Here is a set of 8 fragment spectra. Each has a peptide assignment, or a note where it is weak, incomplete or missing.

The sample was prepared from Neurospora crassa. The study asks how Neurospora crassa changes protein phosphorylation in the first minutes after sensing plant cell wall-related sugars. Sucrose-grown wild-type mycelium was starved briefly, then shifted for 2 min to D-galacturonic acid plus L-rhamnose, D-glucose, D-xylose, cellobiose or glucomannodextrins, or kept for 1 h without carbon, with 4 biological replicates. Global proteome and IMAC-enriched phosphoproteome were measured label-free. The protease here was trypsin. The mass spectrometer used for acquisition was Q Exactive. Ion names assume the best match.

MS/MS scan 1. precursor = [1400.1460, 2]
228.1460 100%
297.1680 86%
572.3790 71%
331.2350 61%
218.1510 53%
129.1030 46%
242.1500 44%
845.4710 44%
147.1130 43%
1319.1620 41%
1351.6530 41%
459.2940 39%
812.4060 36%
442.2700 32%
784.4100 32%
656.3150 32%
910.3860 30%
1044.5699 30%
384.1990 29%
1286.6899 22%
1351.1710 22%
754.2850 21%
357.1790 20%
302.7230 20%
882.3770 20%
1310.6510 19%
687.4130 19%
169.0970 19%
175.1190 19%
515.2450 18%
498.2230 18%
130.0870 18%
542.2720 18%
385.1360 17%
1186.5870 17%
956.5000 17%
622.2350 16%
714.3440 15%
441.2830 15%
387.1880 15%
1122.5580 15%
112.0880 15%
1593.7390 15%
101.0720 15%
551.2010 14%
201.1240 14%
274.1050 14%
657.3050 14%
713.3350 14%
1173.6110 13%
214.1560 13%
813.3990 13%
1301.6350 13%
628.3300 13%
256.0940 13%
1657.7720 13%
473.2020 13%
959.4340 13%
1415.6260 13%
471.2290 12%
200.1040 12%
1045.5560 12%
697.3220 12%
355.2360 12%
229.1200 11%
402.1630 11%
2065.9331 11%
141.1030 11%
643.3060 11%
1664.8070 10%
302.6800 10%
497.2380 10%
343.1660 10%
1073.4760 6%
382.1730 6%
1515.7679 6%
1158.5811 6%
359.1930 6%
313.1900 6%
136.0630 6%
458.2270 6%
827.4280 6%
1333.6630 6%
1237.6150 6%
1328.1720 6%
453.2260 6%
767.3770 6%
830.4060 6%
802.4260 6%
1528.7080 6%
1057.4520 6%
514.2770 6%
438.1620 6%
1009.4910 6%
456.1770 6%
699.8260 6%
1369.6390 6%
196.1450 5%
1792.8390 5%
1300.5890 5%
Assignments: 101.0720 = Q immonium | 112.0880 = R-NH3 immonium | 129.1030 = y(1)-H2O+ | 130.0870 = y(1)-NH3+ | 147.1130 = y(1)+ | 200.1040 = internal-AQ | 201.1240 = y(2)-NH3+ | 214.1560 = internal-LQ-CO | 218.1510 = y(2)+ | 228.1460 = b(2)+ | 229.1200 = internal-DL | 242.1500 = internal-LQ | 256.0940 = internal-GTD-H2O | 274.1050 = internal-GTD | 297.1680 = b(3)-H3PO4+ | 313.1900 = internal-QIA | 331.2350 = y(3)+ | 355.2360 = internal-LQI | 357.1790 = internal-DLQ | 384.1990 = b(4)-H3PO4+ | 387.1880 = internal-GTDL | 402.1630 = internal-QGTD | 441.2830 = y(4)-H2O+ | 442.2700 = y(4)-NH3+ | 458.2270 = internal-TDLQ | 459.2940 = y(4)+ | 471.2290 = b(5)-H3PO4+ | 542.2720 = b(6)-H3PO4+ | 551.2010 = b(5)-H2O+ | 572.3790 = y(5)+ | 622.2350 = b(6)-H2O+ | 656.3150 = b(7)-H3PO4+ | 687.4130 = y(6)+ | 713.3350 = b(8)-H3PO4+ | 754.2850 = b(7)+ | 812.4060 = b(9)-H3PO4+ | 845.4710 = y(8)+ | 910.3860 = b(9)+ | 956.5000 = y(9)-NH3+ | 959.4340 = b(10)-H3PO4+ | 1044.5699 = y(10)+ | 1073.4760 = b(11)-H3PO4+ | 1173.6110 = y(11)+ | 1286.6899 = y(12)+ | 1351.1710 = prec-H3PO4++ | 1415.6260 = b(14)-H3PO4+ | 1515.7679 = y(14)+ | 1528.7080 = b(15)-H3PO4+ | 1657.7720 = b(16)-H3PO4+
Peptide: RAS(+79.97)SSANGVM(+15.99)NINDLEAQGTDLQIAK
Confidence: 0.85
Other possibilities: RASS(+79.97)SANGVM(+15.99)NINDLEAQGTDLQIAK, 0.10
The doubt is over which residue is modified.
Organism: Neurospora crassa; Precursor neutral mass: 2798.277 Da

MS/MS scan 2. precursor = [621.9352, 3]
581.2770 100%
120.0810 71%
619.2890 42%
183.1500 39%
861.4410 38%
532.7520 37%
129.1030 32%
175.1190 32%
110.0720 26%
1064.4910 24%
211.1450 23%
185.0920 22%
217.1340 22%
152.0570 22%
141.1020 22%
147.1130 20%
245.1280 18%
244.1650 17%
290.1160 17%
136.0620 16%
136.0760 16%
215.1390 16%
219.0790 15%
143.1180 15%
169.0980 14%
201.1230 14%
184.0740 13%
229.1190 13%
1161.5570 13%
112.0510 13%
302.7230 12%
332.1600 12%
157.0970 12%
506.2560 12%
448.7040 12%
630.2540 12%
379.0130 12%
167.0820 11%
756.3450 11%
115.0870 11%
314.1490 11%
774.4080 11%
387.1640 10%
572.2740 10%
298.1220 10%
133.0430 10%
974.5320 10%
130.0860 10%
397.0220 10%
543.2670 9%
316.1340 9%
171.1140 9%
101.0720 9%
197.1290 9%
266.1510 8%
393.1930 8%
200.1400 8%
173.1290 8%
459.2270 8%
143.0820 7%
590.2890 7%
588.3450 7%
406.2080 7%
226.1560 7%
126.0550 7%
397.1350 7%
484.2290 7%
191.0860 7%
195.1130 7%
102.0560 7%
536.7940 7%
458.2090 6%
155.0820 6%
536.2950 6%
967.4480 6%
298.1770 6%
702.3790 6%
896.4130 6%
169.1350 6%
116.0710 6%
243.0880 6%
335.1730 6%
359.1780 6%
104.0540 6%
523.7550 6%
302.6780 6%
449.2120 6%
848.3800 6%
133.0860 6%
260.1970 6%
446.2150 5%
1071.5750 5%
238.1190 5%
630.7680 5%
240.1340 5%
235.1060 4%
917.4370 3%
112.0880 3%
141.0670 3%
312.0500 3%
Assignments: 102.0560 = E immonium | 104.0540 = M immonium | 110.0720 = H immonium | 112.0880 = R-NH3 immonium | 120.0810 = F immonium | 175.1190 = y(1)+ | 217.1340 = a(2)+ | 240.1340 = internal-AAP | 245.1280 = b(2)+ | 266.1510 = internal-APP | 290.1160 = internal-SMA | 298.1220 = internal-PSM-H2O | 314.1490 = b(3)-H2O+ | 316.1340 = internal-PSM | 332.1600 = b(3)+ | 393.1930 = y(3)+ | 448.7040 = y(8)-H3PO4++ | 458.2090 = internal-PSMAA | 484.2290 = y(9)-H3PO4++ | 532.7520 = y(10)-H3PO4++ | 581.2770 = y(11)-H3PO4++ | 619.2890 = y(5)+ | 756.3450 = y(6)+ | 967.4480 = y(9)-H3PO4+ | 1064.4910 = y(10)-H3PO4+
Peptide: FPSMAAPPAS(+79.97)AHPEMSR
Confidence: 0.99
Organism: Neurospora crassa; Precursor neutral mass: 1862.784 Da

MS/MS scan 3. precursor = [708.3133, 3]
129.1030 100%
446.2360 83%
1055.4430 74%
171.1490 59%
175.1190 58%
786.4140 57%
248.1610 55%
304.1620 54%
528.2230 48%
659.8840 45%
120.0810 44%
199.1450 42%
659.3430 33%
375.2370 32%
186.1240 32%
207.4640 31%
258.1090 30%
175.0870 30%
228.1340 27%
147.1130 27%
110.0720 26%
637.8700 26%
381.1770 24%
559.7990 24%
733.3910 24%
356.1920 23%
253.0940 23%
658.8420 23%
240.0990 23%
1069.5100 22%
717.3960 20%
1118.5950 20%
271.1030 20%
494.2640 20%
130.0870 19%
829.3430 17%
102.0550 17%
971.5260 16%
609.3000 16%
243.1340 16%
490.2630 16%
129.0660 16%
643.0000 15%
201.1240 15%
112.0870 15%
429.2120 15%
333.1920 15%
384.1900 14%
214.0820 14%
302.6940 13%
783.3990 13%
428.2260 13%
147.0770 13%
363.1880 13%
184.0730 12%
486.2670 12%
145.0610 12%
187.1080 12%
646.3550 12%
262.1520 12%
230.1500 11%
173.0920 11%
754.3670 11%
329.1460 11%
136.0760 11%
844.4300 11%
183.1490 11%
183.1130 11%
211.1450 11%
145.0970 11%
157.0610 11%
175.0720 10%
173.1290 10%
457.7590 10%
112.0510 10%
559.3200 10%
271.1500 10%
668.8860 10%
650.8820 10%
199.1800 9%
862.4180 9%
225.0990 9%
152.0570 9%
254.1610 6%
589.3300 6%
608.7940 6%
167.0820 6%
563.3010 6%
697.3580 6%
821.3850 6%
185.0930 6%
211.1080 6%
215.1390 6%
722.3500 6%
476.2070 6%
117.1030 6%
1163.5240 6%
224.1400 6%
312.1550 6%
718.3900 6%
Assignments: 102.0550 = E immonium | 110.0720 = H immonium | 112.0870 = R-NH3 immonium | 145.0610 = b(2)+ | 175.1190 = y(1)+ | 214.0820 = b(3)-H3PO4+ | 262.1520 = y(2)+ | 271.1030 = b(4)-H3PO4+ | 384.1900 = b(5)-H3PO4+ | 428.2260 = y(4)-H2O+ | 429.2120 = y(4)-NH3+ | 446.2360 = y(4)+ | 559.3200 = y(5)+ | 646.3550 = y(6)+ | 733.3910 = y(7)+ | 821.3850 = y(15)++ | 844.4300 = y(8)-H2O+ | 862.4180 = y(8)+ | 1163.5240 = y(11)+
Peptide: SGS(+79.97)GILLDHDDAESSLPSSR
Confidence: 0.90
Other possibilities: S(+79.97)GSGILLDHDDAESSLPSSR, 0.05
The doubt is over which residue is modified.
Organism: Neurospora crassa; Precursor neutral mass: 2121.918 Da

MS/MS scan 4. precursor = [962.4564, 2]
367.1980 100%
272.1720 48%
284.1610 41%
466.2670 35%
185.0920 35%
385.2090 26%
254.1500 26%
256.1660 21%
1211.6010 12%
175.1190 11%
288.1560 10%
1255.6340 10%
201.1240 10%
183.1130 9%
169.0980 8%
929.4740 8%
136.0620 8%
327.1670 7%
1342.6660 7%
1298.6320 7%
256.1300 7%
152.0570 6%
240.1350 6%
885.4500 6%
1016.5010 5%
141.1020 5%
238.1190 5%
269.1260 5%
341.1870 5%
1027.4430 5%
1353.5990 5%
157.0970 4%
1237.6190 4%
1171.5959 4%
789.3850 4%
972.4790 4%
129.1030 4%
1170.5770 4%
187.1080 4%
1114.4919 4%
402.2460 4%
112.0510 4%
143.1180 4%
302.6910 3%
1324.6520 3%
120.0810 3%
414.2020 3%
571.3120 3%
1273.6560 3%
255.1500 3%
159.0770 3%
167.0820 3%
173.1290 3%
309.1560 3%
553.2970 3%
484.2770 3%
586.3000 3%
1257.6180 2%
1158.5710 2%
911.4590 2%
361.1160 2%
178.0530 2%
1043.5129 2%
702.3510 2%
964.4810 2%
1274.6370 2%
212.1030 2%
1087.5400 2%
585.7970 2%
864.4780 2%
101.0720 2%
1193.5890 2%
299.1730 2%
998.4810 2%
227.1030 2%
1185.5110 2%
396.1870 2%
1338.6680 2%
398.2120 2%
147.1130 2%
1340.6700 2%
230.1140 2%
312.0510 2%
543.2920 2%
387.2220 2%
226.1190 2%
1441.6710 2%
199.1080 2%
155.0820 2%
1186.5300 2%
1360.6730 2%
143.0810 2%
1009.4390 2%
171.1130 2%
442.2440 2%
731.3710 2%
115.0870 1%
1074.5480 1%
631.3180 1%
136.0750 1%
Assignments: 115.0870 = internal-AA-CO | 141.1020 = internal-PA-CO | 143.0810 = internal-AA | 143.1180 = internal-AV-CO | 157.0970 = a(2)+ | 159.0770 = internal-AS | 167.0820 = b(2)-H2O+ | 169.0980 = internal-PA | 171.1130 = internal-AV | 173.1290 = internal-VT-CO | 175.1190 = y(1)+ | 183.1130 = internal-VT-H2O | 185.0920 = b(2)+ | 187.1080 = internal-VS | 199.1080 = internal-PT | 201.1240 = internal-VT | 212.1030 = internal-AAS-H2O | 230.1140 = internal-AAS | 238.1190 = internal-SPA-H2O | 240.1350 = internal-PAA | 256.1300 = internal-SPA | 256.1660 = a(3)+ | 272.1720 = y(2)+ | 284.1610 = b(3)+ | 288.1560 = internal-TVS | 327.1670 = internal-SPAA | 367.1980 = b(4)-H2O+ | 385.2090 = b(4)+ | 387.2220 = internal-VTVS | 442.2440 = y(4)-H3PO4+ | 466.2670 = b(5)-H2O+ | 484.2770 = b(5)+ | 543.2920 = y(5)-H3PO4+ | 553.2970 = b(6)-H2O+ | 571.3120 = b(6)+ | 731.3710 = y(7)-H3PO4+ | 929.4740 = y(9)-H3PO4+ | 1009.4390 = y(9)-H2O+ | 1016.5010 = y(10)-H3PO4+ | 1027.4430 = y(9)+ | 1087.5400 = y(11)-H3PO4+ | 1158.5710 = y(12)-H3PO4+ | 1185.5110 = y(11)+ | 1255.6340 = y(13)-H3PO4+ | 1342.6660 = y(14)-H3PO4+ | 1353.5990 = y(13)+
Peptide: (+42.01)-AAVTVSPAASPTSTTTS(+79.97)PR
Confidence: 0.98
Organism: Neurospora crassa; Precursor neutral mass: 1922.898 Da

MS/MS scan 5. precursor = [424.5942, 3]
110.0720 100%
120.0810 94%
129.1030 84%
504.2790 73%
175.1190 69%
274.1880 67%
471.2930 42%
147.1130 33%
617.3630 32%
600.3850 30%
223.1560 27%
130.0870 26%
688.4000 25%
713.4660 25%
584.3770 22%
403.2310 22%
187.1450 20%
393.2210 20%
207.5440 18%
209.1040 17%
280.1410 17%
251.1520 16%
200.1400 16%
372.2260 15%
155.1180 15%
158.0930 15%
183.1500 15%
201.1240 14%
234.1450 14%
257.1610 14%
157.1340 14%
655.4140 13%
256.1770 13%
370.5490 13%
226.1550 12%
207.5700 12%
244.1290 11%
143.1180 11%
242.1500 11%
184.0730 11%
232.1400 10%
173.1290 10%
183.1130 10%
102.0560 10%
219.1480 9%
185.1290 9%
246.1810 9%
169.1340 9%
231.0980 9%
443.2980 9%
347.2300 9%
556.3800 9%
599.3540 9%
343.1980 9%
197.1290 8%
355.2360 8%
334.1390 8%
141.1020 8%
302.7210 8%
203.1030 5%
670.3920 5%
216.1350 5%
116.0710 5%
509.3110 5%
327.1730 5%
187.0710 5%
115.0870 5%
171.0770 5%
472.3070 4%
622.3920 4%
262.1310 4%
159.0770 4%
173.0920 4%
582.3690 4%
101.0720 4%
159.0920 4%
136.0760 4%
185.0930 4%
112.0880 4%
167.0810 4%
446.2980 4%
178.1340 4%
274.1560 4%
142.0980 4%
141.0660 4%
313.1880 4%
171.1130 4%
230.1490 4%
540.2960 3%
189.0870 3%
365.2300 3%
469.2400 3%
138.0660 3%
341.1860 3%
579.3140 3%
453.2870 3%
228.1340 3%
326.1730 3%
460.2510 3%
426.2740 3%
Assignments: 102.0560 = E immonium | 112.0880 = R-NH3 immonium | 158.0930 = y(1)-NH3+ | 175.1190 = y(1)+ | 230.1490 = b(2)+ | 242.1500 = internal-AAV | 244.1290 = y(4)-NH3++ | 256.1770 = y(2)-H2O+ | 257.1610 = y(2)-NH3+ | 274.1880 = y(2)+ | 343.1980 = internal-TAAV | 355.2360 = internal-AAVL | 372.2260 = b(4)+ | 403.2310 = y(3)+ | 426.2740 = b(9)-H2O++ | 443.2980 = a(5)+ | 453.2870 = b(5)-H2O+ | 471.2930 = b(5)+ | 504.2790 = y(4)+ | 556.3800 = a(6)+ | 584.3770 = b(6)+ | 599.3540 = y(5)-H2O+ | 617.3630 = y(5)+ | 655.4140 = b(7)+ | 670.3920 = y(6)-H2O+ | 688.4000 = y(6)+
Peptide: KTAAVLALTEVR
Confidence: 0.99
Organism: Neurospora crassa; Precursor neutral mass: 1270.761 Da

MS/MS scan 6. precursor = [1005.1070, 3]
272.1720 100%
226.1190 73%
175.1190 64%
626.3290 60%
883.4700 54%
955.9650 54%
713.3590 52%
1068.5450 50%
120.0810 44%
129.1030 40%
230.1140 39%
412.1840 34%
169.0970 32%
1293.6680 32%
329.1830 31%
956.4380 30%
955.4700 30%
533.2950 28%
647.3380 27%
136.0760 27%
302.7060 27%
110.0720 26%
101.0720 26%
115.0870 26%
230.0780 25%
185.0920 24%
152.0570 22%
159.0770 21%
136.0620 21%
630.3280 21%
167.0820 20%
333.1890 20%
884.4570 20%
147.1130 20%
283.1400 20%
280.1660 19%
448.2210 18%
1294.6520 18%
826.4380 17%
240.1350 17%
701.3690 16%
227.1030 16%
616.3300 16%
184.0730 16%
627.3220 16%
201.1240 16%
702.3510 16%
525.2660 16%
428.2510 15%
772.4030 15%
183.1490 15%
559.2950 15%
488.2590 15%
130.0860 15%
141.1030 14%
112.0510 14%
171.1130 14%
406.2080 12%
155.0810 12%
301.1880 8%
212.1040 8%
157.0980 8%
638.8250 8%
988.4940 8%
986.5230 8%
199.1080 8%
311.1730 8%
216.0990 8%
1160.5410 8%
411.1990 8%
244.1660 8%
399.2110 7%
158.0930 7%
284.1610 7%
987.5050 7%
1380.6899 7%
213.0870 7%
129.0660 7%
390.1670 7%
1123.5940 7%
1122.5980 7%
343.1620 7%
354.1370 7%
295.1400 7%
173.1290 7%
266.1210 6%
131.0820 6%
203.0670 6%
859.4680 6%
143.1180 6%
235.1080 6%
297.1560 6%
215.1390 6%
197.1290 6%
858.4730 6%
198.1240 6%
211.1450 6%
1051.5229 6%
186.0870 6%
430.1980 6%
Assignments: 101.0720 = Q immonium | 110.0720 = H immonium | 120.0810 = F immonium | 136.0760 = Y immonium | 158.0930 = y(1)-NH3+ | 175.1190 = y(1)+ | 272.1720 = y(2)+ | 283.1400 = internal-PQG | 390.1670 = b(5)+ | 411.1990 = internal-PQGQ | 626.3290 = y(5)+ | 638.8250 = y(12)-NH3++ | 647.3380 = y(12)++ | 713.3590 = y(6)+ | 826.4380 = y(7)+ | 883.4700 = y(8)+ | 1051.5229 = y(10)-NH3+ | 1068.5450 = y(10)+ | 1293.6680 = y(12)+ | 1380.6899 = y(13)+
Peptide: SGSSANM(+15.99)YAHS(+79.97)PSLFSPQGQGLSPQEPR
Confidence: 0.55
Other possibilities: SGSSANM(+15.99)YAHSPS(+79.97)LFSPQGQGLSPQEPR, 0.10; SGSS(+79.97)ANM(+15.99)YAHSPSLFSPQGQGLSPQEPR, 0.10; S(+79.97)GSSANM(+15.99)YAHSPSLFSPQGQGLSPQEPR, 0.05
The doubt is over which residue is modified.
Precursor neutral mass: 3012.299 Da

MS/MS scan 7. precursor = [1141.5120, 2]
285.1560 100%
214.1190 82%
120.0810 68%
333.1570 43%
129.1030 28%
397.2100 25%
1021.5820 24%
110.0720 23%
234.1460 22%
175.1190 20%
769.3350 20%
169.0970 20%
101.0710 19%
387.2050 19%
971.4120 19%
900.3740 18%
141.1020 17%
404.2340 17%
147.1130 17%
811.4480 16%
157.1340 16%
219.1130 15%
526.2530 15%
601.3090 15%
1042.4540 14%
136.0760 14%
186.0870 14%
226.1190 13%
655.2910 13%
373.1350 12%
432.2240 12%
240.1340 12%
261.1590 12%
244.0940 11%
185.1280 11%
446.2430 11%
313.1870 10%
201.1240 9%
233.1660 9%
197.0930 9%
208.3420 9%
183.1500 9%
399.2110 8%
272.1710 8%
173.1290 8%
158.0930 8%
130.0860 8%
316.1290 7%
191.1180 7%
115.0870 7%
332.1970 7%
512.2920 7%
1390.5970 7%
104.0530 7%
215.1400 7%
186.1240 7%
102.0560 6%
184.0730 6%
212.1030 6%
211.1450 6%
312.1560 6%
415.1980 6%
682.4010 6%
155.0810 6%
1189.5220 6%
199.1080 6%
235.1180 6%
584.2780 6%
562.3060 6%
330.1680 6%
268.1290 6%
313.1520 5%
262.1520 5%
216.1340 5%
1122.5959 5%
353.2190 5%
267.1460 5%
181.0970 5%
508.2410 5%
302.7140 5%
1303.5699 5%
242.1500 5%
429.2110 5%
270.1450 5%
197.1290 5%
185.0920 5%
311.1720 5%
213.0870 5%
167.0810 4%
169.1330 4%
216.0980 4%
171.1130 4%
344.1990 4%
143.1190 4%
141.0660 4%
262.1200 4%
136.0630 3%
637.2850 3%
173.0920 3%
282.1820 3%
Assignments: 102.0560 = E immonium | 104.0530 = M immonium | 120.0810 = F immonium | 129.1030 = y(1)-H2O+ | 130.0860 = y(1)-NH3+ | 136.0760 = Y immonium | 147.1130 = y(1)+ | 158.0930 = internal-NA-CO | 186.0870 = internal-NA | 186.1240 = a(2)+ | 191.1180 = internal-AF-CO | 197.0930 = b(2)-NH3+ | 197.1290 = internal-LT-H2O | 214.1190 = b(2)+ | 215.1400 = internal-LT | 216.0980 = internal-NE-CO | 216.1340 = y(2)-H2O+ | 219.1130 = internal-AF | 233.1660 = internal-FL-CO | 234.1460 = y(2)+ | 244.0940 = internal-NE | 261.1590 = internal-FL | 262.1200 = internal-NF | 267.1460 = b(3)-H2O+ | 268.1290 = b(3)-NH3+ | 285.1560 = b(3)+ | 312.1560 = internal-LTD-H2O | 330.1680 = internal-LTD | 332.1970 = internal-AFL | 333.1570 = internal-NAF | 373.1350 = internal-NEE | 397.2100 = y(3)+ | 415.1980 = b(4)-NH3+ | 432.2240 = b(4)+ | 446.2430 = internal-NAFL | 508.2410 = y(4)-H2O+ | 526.2530 = y(4)+ | 637.2850 = y(5)-H2O+ | 655.2910 = y(5)+ | 769.3350 = y(6)+ | 900.3740 = y(7)+ | 971.4120 = y(8)+ | 1042.4540 = y(9)+ | 1189.5220 = y(10)+ | 1303.5699 = y(11)+ | 1390.5970 = y(12)+
Peptide: VNAFLTDMSNFAAMNEEYSK
Confidence: 0.99
Organism: Neurospora crassa; Precursor neutral mass: 2281.009 Da

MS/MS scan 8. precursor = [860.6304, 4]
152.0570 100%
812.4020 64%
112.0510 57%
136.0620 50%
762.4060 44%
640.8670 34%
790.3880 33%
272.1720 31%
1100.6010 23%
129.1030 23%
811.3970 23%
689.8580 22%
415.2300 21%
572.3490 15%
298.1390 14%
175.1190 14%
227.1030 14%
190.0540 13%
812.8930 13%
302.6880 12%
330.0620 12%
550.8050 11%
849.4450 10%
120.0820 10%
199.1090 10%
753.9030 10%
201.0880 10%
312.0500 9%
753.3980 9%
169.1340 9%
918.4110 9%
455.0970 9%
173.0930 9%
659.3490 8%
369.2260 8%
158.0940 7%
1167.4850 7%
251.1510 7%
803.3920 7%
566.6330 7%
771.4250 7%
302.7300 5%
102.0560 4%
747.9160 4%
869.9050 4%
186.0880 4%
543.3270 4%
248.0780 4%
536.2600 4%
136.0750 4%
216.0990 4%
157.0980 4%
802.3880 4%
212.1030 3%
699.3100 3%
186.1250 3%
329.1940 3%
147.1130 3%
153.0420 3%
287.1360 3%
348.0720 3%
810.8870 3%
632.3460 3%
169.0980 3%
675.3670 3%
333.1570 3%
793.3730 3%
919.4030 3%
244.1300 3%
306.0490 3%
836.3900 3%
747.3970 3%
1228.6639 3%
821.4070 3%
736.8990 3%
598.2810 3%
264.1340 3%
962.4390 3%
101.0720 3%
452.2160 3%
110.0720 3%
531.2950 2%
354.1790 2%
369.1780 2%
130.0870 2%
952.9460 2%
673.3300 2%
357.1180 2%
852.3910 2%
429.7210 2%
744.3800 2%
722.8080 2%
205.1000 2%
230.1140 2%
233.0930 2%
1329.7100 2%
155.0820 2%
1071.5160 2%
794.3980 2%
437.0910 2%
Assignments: 101.0720 = Q immonium | 102.0560 = E immonium | 129.1030 = y(1)-H2O+ | 130.0870 = y(1)-NH3+ | 147.1130 = y(1)+ | 173.0930 = a(2)+ | 201.0880 = b(2)+ | 550.8050 = y(11)++ | 566.6330 = y(18)+++ | 572.3490 = y(6)+ | 811.3970 = y(24)+++ | 849.4450 = y(18)++ | 1100.6010 = y(11)+ | 1228.6639 = y(13)+ | 1329.7100 = y(14)+
Peptide: AES(+79.97)QAETPNNQDT(+79.97)PVPEAATGAPSESKPATGVK
Confidence: 0.40
Other possibilities: AESQAET(+79.97)PNNQDT(+79.97)PVPEAATGAPSESKPATGVK, 0.40; AES(+79.97)QAET(+79.97)PNNQDTPVPEAATGAPSESKPATGVK, 0.10
The doubt is over which residue is modified.
Organism: Neurospora crassa; Precursor neutral mass: 3438.492 Da